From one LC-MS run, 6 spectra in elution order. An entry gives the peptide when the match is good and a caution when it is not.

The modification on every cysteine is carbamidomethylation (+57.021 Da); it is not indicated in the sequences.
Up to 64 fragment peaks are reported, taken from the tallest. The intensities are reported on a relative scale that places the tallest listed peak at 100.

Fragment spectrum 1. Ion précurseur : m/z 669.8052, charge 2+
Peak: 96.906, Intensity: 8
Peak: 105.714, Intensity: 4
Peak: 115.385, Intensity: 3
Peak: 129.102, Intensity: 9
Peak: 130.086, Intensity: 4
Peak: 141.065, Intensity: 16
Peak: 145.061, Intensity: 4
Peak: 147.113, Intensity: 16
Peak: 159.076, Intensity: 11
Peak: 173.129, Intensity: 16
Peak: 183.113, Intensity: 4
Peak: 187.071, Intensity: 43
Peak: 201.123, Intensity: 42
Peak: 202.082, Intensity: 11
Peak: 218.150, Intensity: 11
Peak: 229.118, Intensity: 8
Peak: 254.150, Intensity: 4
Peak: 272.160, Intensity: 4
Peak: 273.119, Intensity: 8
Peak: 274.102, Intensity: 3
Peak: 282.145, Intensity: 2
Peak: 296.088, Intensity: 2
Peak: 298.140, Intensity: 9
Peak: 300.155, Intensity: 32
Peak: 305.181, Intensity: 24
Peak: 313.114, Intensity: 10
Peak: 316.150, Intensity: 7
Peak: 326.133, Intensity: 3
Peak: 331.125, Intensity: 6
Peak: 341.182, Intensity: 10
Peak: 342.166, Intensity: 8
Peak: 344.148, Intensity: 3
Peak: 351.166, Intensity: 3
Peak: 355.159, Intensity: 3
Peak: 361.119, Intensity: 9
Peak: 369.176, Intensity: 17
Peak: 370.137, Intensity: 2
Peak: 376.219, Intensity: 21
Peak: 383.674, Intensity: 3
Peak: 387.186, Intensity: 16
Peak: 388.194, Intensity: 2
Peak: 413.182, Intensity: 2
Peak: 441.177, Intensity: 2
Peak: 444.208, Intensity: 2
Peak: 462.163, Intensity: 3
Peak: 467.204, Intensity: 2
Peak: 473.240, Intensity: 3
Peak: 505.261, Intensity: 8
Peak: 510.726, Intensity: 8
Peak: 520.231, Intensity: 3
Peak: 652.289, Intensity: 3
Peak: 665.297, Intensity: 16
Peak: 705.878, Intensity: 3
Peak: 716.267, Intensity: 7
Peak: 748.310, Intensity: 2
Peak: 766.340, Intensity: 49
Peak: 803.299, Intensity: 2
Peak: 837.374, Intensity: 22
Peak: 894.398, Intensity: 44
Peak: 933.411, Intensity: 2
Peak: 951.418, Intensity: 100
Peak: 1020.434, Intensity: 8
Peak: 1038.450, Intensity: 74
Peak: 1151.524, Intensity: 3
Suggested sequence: ADIEWM(ox)EATQK with an M+1 precursor
P(correct): 30%
Observed mass: 1337.596 Da (M+1 peak)
Ion assignments: 129.102 (y1-H2O+), 130.086 (y1-NH3+), 147.113 (y1+), 159.076 (a2+), 187.071 (b2+), 272.160 (a3+), 282.145 (b3-H2O+), 300.155 (b3+), 376.219 (y3+), 510.726 (y8-H2O++), 1038.450 (y8+)

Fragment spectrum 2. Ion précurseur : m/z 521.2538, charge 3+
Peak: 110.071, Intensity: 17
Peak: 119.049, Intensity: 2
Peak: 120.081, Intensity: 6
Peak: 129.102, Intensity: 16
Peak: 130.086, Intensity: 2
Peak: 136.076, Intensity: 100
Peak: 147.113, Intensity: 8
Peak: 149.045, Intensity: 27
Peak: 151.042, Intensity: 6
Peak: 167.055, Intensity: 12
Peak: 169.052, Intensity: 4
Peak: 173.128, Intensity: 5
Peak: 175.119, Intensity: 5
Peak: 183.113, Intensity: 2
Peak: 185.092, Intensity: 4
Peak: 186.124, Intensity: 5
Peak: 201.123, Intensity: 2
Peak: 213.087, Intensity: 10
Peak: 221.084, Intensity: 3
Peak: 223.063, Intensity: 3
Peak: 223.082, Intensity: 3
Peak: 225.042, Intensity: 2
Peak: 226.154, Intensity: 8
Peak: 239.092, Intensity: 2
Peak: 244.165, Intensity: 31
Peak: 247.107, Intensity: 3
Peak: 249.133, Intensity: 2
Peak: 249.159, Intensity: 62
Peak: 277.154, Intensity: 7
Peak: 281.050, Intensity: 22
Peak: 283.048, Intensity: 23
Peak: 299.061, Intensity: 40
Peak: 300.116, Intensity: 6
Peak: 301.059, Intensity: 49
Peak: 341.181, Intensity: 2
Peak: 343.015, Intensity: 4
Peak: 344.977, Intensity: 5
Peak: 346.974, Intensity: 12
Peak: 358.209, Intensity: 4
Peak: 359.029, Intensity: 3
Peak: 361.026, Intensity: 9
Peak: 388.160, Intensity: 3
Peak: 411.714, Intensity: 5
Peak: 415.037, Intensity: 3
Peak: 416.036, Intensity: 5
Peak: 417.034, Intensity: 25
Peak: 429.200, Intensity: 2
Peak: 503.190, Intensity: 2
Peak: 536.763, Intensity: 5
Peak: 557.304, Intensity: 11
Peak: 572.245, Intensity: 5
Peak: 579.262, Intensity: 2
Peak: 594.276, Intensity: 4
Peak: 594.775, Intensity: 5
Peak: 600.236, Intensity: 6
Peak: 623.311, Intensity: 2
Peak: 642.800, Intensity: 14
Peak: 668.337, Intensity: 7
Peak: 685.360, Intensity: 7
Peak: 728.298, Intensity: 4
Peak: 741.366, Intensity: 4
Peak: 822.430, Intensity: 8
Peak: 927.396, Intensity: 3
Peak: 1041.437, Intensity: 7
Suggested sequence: YLPDSYHQGAANPK with an M+1 precursor
P(correct): 99%
Modifications: none | Molecular formula: C70H101N19O22 | Bond coverage: 9 of 13 | Observed mass: 1560.740 Da (M+1 peak)
Ion assignments: 110.071 (immonium H), 129.102 (y1-H2O+), 130.086 (y1-NH3+), 136.076 (immonium Y), 147.113 (y1+), 185.092 (int(PD-CO)), 213.087 (int(PD)), 226.154 (y2-H2O+), 244.165 (y2+), 249.159 (a2+), 277.154 (b2+), 300.116 (int(PDS)), 341.181 (y3-NH3+), 358.209 (y3+), 388.160 (int(SYH)), 411.714 (y8++), 503.190 (int(DSYH)), 536.763 (y10++), 557.304 (y6+), 594.276 (y11++), 594.775 (y11++ isotope), 642.800 (y12++), 668.337 (y7-NH3+), 685.360 (y7+), 728.298 (int(PDSYHQ)), 822.430 (y8+)

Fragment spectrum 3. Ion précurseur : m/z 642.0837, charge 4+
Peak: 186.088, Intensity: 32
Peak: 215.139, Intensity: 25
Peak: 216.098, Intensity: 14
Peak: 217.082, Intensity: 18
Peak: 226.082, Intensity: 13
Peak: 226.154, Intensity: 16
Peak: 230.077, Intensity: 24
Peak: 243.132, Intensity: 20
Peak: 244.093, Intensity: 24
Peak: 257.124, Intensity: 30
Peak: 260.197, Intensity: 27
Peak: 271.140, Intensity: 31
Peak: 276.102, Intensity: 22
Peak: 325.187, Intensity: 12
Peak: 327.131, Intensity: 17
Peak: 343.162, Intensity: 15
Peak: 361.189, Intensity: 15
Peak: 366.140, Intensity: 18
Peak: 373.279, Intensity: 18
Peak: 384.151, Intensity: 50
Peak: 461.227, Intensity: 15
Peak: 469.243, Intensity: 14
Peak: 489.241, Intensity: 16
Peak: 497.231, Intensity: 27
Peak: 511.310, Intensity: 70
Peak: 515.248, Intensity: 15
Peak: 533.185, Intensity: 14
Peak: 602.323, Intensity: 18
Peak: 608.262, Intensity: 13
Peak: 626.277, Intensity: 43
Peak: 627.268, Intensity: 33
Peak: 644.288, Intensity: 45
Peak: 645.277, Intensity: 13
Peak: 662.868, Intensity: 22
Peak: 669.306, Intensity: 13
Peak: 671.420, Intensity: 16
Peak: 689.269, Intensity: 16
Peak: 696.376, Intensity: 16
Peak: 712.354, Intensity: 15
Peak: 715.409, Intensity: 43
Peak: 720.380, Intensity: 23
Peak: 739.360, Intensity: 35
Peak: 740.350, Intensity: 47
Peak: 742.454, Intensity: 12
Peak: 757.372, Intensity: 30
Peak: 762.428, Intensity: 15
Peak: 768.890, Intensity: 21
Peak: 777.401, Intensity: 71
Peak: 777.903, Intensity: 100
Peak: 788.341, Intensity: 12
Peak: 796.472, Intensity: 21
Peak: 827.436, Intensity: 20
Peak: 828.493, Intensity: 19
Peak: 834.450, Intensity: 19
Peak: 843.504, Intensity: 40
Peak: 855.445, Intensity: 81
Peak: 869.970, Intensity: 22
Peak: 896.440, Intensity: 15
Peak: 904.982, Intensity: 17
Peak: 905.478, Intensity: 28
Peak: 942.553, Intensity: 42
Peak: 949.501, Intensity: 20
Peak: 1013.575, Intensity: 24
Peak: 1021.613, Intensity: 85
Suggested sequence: E(me)NSGLEIVGVNDTSDPKTNAHLLK
P(correct): 25%
Observed mass: 2564.306 Da
Ion assignments: 186.088 (int(NA)), 215.139 (int(LE-CO)), 216.098 (int(TN)), 217.082 (int(DT)), 226.154 (int(PK)), 230.077 (int(ND)), 243.132 (int(LE)), 260.197 (y2+), 271.140 (int(GVN)), 327.131 (b3-H2O+), 373.279 (y3+), 384.151 (b4-H2O+), 497.231 (b5-H2O+), 511.310 (y9++), 515.248 (b5+), 626.277 (b6-H2O+), 627.268 (b6-NH3+), 644.288 (b6+), 662.868 (y12++), 720.380 (y13++), 739.360 (b7-H2O+), 740.350 (b7-NH3+), 757.372 (b7+), 768.890 (y14-NH3++), 777.401 (y14++), 777.903 (y14++ isotope), 796.472 (y7+), 855.445 (y16++), 896.440 (b9-NH3+), 904.982 (y17++), 905.478 (y17++ isotope), 1021.613 (y9+)

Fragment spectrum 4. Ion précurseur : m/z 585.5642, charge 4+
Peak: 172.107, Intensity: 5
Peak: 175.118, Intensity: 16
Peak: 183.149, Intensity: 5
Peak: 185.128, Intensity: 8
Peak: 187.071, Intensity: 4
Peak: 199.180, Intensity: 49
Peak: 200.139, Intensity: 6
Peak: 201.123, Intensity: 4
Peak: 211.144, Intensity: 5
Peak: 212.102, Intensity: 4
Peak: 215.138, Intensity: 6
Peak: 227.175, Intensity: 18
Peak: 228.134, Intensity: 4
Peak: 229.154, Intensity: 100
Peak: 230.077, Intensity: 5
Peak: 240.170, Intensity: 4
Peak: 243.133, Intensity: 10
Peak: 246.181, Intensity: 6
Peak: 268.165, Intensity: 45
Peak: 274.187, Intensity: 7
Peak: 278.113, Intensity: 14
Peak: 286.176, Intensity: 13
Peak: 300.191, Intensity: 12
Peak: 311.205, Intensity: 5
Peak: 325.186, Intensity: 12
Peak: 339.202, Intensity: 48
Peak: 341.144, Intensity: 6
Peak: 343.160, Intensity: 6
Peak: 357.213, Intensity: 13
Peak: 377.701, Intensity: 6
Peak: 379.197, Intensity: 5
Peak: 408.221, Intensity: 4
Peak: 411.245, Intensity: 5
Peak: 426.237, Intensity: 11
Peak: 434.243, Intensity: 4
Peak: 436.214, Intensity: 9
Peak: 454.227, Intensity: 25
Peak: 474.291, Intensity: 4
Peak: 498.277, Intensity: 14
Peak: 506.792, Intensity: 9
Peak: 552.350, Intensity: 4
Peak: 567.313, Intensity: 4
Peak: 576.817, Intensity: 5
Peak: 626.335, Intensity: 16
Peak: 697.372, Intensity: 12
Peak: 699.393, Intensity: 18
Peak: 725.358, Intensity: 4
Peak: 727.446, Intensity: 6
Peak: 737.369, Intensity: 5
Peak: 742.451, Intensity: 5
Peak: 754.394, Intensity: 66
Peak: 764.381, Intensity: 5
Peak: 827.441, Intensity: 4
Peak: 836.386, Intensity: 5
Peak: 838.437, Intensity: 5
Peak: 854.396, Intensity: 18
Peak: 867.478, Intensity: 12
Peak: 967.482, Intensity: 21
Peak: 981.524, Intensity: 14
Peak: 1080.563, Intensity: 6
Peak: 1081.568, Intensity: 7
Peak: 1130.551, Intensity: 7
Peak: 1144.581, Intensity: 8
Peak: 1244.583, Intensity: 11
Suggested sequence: ILEEVRPNEIYNLGAQSHVR with an M+2 precursor
P(correct): 98%
Modifications: none | Molecular formula: C102H165N31O32 | Bond coverage: 12 of 19 | Observed mass: 2338.228 Da (M+2 peak)
Ion assignments: 175.118 (y1+), 199.180 (a2+), 227.175 (b2+), 274.187 (y2+), 341.144 (int(PNE)), 377.701 (y7++), 411.245 (y3+), 434.243 (y8++), 454.227 (int(PNEI)), 498.277 (y4+), 626.335 (y5+), 697.372 (y6+), 737.369 (y7-NH3+), 754.394 (y7+), 867.478 (y8+), 981.524 (y9+), 1080.563 (b9+), 1081.568 (b9+ isotope), 1144.581 (y10+)

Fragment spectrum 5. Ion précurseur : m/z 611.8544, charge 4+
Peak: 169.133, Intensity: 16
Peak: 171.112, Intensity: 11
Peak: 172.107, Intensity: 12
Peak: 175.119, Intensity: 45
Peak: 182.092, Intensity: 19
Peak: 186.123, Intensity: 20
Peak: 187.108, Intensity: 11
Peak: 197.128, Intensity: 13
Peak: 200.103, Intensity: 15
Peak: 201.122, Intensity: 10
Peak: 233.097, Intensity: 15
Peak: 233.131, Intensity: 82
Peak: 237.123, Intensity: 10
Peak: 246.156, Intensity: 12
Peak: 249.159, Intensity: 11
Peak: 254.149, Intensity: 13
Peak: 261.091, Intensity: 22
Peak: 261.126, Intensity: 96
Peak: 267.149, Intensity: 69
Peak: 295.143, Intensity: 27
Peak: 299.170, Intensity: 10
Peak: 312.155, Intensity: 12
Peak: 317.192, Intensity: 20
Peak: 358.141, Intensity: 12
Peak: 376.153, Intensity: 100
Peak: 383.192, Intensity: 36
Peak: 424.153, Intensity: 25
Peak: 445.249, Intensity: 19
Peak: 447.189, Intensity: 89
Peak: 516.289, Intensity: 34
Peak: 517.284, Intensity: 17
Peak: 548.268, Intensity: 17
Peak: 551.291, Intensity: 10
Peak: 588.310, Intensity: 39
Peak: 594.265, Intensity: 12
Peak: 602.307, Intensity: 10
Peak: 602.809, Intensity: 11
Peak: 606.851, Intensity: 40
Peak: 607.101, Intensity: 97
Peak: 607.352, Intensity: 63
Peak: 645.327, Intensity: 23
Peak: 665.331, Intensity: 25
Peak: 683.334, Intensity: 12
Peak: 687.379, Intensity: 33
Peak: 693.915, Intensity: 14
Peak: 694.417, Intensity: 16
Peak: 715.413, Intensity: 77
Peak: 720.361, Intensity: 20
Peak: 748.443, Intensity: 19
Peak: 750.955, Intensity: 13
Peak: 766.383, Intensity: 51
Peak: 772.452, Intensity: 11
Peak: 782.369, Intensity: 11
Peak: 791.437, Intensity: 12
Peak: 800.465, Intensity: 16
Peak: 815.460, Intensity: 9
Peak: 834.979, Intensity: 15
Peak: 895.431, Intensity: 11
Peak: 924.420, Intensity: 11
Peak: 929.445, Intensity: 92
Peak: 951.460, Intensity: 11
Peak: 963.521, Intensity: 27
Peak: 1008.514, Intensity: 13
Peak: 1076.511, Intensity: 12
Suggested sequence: QAVPLLRPERPLVGTGLEAQAAR with an M+2 precursor
P(correct): 90%
Modifications: none | Molecular formula: C107H184N34O31 | Bond coverage: 8 of 22 | Observed mass: 2443.388 Da (M+2 peak)
Ion assignments: 172.107 (a2+), 175.119 (y1+), 182.092 (b2-H2O+), 200.103 (b2+), 246.156 (y2+), 299.170 (b3+), 317.192 (y3+), 445.249 (y4+), 516.289 (y5+), 606.851 (precursor-H2O++++), 607.101 (precursor-NH3++++), 607.352 (precursor-NH3++++ isotope), 645.327 (y6+), 715.413 (y20+++), 748.443 (y21+++)

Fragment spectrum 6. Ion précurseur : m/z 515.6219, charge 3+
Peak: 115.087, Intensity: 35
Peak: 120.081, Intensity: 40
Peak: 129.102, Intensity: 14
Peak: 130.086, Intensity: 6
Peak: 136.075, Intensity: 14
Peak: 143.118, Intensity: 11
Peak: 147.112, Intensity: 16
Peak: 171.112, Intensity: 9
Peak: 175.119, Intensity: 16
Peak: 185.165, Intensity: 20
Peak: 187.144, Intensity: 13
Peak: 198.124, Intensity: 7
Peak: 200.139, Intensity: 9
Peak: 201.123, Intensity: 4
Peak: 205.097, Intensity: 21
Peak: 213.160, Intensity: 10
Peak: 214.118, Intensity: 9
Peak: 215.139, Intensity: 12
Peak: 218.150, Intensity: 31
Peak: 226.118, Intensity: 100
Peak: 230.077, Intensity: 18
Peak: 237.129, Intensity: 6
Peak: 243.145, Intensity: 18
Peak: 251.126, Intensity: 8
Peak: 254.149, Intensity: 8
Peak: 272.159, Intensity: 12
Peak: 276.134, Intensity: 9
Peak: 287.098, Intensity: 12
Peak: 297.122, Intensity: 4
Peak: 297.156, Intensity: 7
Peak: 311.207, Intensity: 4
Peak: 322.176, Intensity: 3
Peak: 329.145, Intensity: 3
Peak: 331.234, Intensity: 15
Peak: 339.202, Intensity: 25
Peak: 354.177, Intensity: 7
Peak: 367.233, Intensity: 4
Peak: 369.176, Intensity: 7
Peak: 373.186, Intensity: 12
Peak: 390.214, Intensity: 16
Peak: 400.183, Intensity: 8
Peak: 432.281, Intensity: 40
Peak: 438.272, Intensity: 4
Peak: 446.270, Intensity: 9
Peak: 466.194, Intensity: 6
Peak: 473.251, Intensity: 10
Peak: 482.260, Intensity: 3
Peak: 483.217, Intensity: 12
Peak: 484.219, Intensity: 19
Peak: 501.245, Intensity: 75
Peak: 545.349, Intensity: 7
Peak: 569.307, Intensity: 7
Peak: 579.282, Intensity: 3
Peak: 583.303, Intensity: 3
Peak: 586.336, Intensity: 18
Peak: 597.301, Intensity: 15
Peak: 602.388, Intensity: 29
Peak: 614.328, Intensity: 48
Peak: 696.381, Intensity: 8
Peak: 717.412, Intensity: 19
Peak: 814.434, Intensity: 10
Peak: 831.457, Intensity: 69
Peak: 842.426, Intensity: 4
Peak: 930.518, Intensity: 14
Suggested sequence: FGAPQIVNDGITIAK with an M+1 precursor
P(correct): 99%
Modifications: none | Molecular formula: C70H114N18O21 | Bond coverage: 12 of 14 | Observed mass: 1543.844 Da (M+1 peak)
Ion assignments: 120.081 (immonium F), 129.102 (y1-H2O+), 130.086 (y1-NH3+), 143.118 (int(GI-CO)), 147.112 (y1+), 171.112 (int(GI)), 185.165 (int(IV-CO)), 187.144 (int(IT-CO)), 198.124 (int(PQ-CO)), 200.139 (y2-H2O+), 201.123 (y2-NH3+), 205.097 (b2+), 213.160 (int(IV)), 214.118 (int(VN)), 215.139 (int(IT)), 218.150 (y2+), 226.118 (int(PQ)), 230.077 (int(ND)), 254.149 (int(GIT-H2O)), 272.159 (int(GIT)), 276.134 (b3+), 287.098 (int(NDG)), 297.156 (int(APQ)), 329.145 (int(VND)), 331.234 (y3+), 339.202 (int(PQI)), 354.177 (int(GAPQ)), 373.186 (b4+), 400.183 (int(NDGI)), 432.281 (y4+), 438.272 (int(PQIV)), 473.251 (a5+), 484.219 (b5-NH3+), 501.245 (b5+), 586.336 (y11++), 597.301 (b6-NH3+), 602.388 (y6+), 614.328 (b6+), 717.412 (y7+), 814.434 (y8-NH3+), 831.457 (y8+), 930.518 (y9+)

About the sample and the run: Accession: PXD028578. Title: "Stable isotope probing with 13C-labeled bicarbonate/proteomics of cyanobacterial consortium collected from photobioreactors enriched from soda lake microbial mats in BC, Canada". The sample: organism: cyanobacterial consortium (Candidatus Phormidium alkaliphilum with heterotrophic bacteria); material: cell pellet; treatment: 13C-bicarbonate (2% 13C); setting: stirred photobioreactor, 16:8 h light:dark. The peptides result from digestion with trypsin. Spectra from Q Exactive, fragmentation method HCD.